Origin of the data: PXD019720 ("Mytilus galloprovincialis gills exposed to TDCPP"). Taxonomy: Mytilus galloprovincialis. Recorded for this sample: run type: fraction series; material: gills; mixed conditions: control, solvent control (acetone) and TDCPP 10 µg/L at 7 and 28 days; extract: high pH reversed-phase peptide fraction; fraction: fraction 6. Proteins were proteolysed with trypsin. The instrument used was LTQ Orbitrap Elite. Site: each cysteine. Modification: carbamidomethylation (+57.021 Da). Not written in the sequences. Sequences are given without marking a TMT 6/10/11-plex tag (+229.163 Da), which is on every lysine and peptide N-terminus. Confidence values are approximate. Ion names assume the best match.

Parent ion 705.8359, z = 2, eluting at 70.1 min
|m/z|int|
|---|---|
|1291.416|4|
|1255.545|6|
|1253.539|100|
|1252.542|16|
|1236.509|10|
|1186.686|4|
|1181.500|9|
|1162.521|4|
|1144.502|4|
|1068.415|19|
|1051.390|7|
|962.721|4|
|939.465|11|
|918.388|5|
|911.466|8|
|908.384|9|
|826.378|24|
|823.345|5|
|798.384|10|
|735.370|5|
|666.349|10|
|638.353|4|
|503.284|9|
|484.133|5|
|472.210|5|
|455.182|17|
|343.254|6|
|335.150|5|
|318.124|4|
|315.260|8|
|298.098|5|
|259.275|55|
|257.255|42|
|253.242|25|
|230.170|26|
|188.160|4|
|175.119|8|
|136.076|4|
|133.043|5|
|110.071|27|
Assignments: 110.071 = H immonium; 133.043 = C(cam) immonium; 136.076 = Y immonium; 175.119 = y1; 230.170 = tag ion; 315.260 = a1; 318.124 = y2-NH3; 335.150 = y2; 343.254 = b1; 455.182 = y3-NH3; 472.210 = y3; 484.133 = internal-CYC; 503.284 = b2; 638.353 = a3; 666.349 = b3; 798.384 = a4; 826.378 = b4; 908.384 = y6; 911.466 = a5; 939.465 = b5; 1051.390 = y7-NH3; 1068.415 = y7
Hits:
* ICYCLHCR	near certain
Mods: only the fixed ones | Formula: C56[13C]4H96N17[15N]O15S3 | Monoisotopic mass: 1409.6569 Da | Bond coverage: 7 of 7 | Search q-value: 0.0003 | Observed mass: 1409.657 Da